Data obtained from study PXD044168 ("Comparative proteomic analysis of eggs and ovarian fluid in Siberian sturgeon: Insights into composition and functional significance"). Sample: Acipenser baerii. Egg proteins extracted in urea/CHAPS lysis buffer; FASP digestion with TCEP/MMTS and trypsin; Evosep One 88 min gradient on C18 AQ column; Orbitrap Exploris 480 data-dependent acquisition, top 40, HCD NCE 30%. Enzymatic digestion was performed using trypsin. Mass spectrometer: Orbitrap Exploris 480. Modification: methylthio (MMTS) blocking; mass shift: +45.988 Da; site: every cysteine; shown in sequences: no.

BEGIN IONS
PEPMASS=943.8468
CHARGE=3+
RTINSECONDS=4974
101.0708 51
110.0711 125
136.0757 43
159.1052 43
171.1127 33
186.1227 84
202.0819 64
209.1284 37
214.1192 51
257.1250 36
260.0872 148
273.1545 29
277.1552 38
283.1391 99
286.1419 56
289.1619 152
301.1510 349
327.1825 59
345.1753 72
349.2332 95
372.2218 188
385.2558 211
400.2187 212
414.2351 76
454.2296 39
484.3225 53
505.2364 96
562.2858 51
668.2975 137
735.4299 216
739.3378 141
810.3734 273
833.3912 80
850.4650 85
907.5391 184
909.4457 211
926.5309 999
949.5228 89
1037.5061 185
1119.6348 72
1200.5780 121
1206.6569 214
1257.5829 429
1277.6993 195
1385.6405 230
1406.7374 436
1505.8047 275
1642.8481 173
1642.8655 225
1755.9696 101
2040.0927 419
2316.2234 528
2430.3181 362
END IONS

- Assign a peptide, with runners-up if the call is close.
  VSNVIYLGDILHVEASVAVDNHVPLR 0.99

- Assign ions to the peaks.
  y3	385.2558
y4	484.3225
y6	735.4299
y7	850.4650
y8	949.5228
y10	1119.6348
y11	1206.6569
y12	1277.6993
y13	1406.7374
y14	1505.8047
y15	1642.8655
y16	1755.9696
y22	2430.3181
b3	301.1510
b4	400.2187
b3-H2O	283.1391
a3	273.1545
a4	372.2218
internal LGD	286.1419
internal SNVI	414.2351
imm H	110.0711
imm Y	136.0757
Likely co-fragmented peptide: SDGLQQGYQVAAYTDNR [z=2] - b3 260.0872, y2 289.1619, y4 505.2364, y5 668.2975, y6 739.3378, y7 810.3734, y8 909.4457, y9 1037.5061, y11 1257.5829, y12 1385.6405